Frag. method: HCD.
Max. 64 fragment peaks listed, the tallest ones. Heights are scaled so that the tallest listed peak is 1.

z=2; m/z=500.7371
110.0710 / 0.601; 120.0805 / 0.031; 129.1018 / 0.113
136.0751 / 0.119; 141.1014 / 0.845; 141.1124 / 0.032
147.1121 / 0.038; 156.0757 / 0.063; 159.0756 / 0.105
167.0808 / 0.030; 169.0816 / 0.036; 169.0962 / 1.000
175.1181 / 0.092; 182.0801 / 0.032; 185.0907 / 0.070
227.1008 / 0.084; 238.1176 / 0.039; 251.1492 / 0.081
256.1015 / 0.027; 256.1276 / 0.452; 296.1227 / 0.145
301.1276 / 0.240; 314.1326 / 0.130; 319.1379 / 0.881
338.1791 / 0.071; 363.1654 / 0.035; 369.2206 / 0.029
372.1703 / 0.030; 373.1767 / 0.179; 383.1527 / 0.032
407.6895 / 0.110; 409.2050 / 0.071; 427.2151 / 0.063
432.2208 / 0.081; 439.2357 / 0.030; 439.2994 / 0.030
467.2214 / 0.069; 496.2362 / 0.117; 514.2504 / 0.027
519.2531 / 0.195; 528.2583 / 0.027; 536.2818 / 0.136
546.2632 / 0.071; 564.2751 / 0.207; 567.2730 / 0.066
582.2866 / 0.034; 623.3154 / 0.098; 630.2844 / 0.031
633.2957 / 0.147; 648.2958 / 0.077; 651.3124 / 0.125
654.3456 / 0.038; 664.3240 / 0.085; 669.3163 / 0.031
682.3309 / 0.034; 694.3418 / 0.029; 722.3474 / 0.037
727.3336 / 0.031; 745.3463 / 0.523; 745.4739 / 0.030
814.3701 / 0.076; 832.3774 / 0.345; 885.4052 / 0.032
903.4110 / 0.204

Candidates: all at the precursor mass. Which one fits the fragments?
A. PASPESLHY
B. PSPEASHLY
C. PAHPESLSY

PASPESLHY, choice A.

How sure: secure
Assigned peaks:
- 169.10: b2
- 319.14: y2
- 141.10: a2
- 110.07: H immonium
- 745.35: y6
- 256.13: b3
- 832.38: y7
- 301.13: y2-H2O
- 564.28: int PESLH
- 903.41: y8
- 519.25: y4
- 373.18: y6++
- 296.12: int SPE-H2O
- 314.13: int SPE
- 136.08: Y immonium
- 407.69: y7-H2O++
- 159.08: int AS
- 664.32: b7-H2O
- 227.10: int PE
- 432.22: y3
- 251.15: int LH
- 648.30: y5
- 814.37: y7-H2O
- 338.18: int SLH
- 185.09: int SP
- 467.22: int ESLH
- 427.22: int PESL
- 238.12: b3-H2O
- 654.35: a7
- 682.33: b7
- 885.41: y8-H2O
- 182.08: y1
- 727.33: y6-H2O
- 630.28: y5-H2O
- 167.08: int SP-H2O